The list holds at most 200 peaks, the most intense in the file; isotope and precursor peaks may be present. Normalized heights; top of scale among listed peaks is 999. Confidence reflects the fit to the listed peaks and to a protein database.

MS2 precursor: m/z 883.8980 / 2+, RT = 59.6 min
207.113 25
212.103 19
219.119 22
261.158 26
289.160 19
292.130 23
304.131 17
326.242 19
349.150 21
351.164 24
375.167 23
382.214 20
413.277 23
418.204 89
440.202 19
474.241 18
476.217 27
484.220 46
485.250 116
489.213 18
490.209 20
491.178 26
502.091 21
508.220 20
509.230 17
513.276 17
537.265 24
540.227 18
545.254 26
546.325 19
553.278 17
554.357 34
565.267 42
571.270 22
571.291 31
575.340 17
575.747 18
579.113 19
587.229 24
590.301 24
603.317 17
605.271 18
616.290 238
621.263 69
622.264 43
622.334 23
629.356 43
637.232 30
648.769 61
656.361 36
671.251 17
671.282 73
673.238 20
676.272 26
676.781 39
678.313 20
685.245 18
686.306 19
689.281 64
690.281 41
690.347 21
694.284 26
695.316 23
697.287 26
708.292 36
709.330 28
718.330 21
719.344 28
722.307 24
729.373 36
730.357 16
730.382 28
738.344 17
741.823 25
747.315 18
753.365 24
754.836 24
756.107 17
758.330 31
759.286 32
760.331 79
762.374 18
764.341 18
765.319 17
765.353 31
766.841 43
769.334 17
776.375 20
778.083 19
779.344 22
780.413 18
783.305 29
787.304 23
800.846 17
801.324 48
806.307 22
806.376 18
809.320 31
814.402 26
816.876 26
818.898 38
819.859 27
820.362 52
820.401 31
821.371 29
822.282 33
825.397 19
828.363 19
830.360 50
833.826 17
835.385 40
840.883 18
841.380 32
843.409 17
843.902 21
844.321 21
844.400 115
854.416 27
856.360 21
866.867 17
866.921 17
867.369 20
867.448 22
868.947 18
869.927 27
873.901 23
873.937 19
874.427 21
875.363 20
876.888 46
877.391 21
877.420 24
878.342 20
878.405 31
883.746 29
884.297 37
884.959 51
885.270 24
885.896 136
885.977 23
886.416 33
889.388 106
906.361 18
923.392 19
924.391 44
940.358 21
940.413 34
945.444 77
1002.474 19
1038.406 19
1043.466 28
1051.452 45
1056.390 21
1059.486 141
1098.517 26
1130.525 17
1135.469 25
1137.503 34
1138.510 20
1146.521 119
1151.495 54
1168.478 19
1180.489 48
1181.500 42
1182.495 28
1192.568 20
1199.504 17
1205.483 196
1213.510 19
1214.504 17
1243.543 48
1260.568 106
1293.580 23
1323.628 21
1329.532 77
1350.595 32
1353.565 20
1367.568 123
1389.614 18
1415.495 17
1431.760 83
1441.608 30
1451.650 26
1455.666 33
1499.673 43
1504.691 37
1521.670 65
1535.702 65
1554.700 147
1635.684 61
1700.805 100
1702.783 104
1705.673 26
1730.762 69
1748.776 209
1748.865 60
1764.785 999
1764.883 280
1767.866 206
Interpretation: SFGSQNSNTDIMFYR (very strong)
PTMs: none
Formula: C76H111N21O26S
Precursor error: +4.8 ppm
Protein match: Ryanodine receptor 2 (RYR2, Q92736)
Location: 1289-1303
Measured neutral mass: 1765.781 Da
Residues whose order the peaks leave open: S1-F2, S4-Q5, F13-R15
Assigned peaks: 207.113 = a2, 292.130 = b3, 485.250 = y3, 489.213 = b5-H2O, 616.290 = y4, 621.263 = b6, 622.264 = b6 13C, 686.306 = y11-NH3^2+, 708.292 = b7, 729.373 = y5, 730.382 = y5 13C, 758.330 = y13-NH3^2+, 766.841 = y13^2+, 844.400 = y6, 906.361 = b9-NH3, 945.444 = y7, 1038.406 = b10, 1059.486 = y8, 1146.521 = y9, 1151.495 = b11, 1243.543 = y10-NH3, 1260.568 = y10

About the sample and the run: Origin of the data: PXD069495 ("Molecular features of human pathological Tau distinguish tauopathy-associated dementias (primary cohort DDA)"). Organism of origin: Homo sapiens. The sample: material: cerebral cortex; clinical group: chronic traumatic encephalopathy; extract: sarkosyl-insoluble fraction. Cleavage enzyme: trypsin. Tandem mass spectra were obtained on timsTOF Pro.